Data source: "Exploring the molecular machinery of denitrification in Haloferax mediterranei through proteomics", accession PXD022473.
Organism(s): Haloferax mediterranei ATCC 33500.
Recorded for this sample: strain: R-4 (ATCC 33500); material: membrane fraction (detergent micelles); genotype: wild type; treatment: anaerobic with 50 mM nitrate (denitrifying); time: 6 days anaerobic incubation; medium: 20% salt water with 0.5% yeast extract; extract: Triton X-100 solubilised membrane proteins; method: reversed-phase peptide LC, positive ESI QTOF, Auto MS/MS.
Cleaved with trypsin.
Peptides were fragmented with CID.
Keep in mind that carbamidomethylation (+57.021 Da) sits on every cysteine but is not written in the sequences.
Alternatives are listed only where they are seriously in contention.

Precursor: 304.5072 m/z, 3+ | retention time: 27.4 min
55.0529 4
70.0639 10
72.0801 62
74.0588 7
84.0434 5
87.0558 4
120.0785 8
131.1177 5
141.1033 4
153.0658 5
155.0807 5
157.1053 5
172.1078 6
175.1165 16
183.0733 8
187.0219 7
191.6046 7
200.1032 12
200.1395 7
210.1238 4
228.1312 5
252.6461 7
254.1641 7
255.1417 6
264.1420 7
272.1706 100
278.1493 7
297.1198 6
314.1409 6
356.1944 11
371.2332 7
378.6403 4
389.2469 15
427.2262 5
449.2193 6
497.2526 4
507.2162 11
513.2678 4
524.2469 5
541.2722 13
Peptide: NIQANVPR
Est. probability: 99%
Elemental formula: C38H66N14O12 | Precursor error: +1.4 ppm | Share of listed intensity explained: 68% | Backbone bonds with an ion: 6 of 7 | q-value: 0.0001 | Protein match: NADH dehydrogenase, subunit CD (Ubiquinone) (nuoCD, I3R386) | Residues: 473-480 | Protein's organism: Haloferax mediterranei
Fragment assignments: 272.1706 = y2; 72.0801 = immonium V; 175.1165 = y1; 541.2722 = b5; 200.1032 = QA internal; 356.1944 = b3; 70.0639 = immonium P; 371.2332 = y3; 200.1395 = a2; 172.1078 = QA-CO internal; 314.1409 = QAN internal; 255.1417 = y2-NH3; 84.0434 = immonium Q-NH3; 524.2469 = b5-NH3; 228.1312 = b2; 157.1053 = y1-H2O; 427.2262 = b4; 87.0558 = a1; 210.1238 = b2-H2O